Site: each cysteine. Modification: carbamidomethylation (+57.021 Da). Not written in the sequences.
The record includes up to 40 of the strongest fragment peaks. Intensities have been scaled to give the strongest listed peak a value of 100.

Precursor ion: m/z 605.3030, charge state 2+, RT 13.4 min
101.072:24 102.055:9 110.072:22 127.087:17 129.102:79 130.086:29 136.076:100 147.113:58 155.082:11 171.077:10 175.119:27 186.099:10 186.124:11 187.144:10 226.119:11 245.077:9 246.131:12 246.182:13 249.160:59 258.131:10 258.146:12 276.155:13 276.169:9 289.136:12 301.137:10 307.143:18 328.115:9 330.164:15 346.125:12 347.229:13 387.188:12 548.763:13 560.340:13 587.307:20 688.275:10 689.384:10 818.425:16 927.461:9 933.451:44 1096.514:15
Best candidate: LYDEEGKEVK 99%
Modifications: none; Molecular formula: C53H84N12O20; Calculated mass: 1208.5925 Da; Precursor mass error: -0.9 ppm; Intensity explained: 60%; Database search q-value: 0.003; Source protein: Glutamic acid-rich protein-like (LOC116308865, A0A6P8J654); Position in protein: 66-75; Measured neutral mass: 1208.591 Da; Cleavage: one end was not made by the enzyme; Order not shown by the fragments: G6-E8
Fragment matches: 147.113 -> y(1)+ | 246.182 -> y(2)+ | 560.340 -> y(5)+ | 689.384 -> y(6)+ | 818.425 -> y(7)+ | 933.451 -> y(8)+ | 1096.514 -> y(9)+ | 548.763 -> y(9)++ | 129.102 -> y(1)-H2O+ | 130.086 -> y(1)-NH3+ | 249.160 -> a(2)+ | 186.124 -> int(GK) | 245.077 -> int(DE) | 258.146 -> int(KE) | 102.055 -> Imm-E | 136.076 -> Imm-Y

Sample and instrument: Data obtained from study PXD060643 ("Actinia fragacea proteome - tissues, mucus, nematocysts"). The material is from Actinia fragacea. Digestion enzyme: trypsin. Precursors were fragmented using HCD; instrument: Q Exactive HF.